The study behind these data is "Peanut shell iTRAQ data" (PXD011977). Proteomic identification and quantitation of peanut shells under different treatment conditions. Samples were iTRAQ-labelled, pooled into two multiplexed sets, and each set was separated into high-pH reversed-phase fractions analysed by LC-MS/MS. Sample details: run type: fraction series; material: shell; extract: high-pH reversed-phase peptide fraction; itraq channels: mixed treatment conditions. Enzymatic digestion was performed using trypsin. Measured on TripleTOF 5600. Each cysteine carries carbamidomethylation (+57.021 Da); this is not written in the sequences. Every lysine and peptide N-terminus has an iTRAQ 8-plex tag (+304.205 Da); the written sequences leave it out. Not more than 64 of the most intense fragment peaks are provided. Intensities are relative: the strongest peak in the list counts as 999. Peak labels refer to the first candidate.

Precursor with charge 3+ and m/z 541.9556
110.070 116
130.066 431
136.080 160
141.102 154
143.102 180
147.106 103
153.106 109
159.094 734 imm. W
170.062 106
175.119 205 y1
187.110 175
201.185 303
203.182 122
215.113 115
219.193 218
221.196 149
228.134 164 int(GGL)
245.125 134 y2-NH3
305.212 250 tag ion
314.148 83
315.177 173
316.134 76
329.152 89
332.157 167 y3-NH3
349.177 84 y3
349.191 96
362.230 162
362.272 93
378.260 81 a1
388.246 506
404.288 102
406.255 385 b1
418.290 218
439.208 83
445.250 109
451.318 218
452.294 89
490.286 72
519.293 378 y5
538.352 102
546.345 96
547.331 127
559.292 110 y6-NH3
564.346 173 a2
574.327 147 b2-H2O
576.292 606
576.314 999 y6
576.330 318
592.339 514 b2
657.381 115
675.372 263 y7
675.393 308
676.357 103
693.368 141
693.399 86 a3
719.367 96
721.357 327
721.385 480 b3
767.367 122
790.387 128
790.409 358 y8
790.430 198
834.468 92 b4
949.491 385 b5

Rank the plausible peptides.
#1 TWELDVGGLSSR	high, 99%

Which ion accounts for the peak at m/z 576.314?
That peak, m/z 576.314, is y6: the last 6 residues (GGLSSR), charge 1+.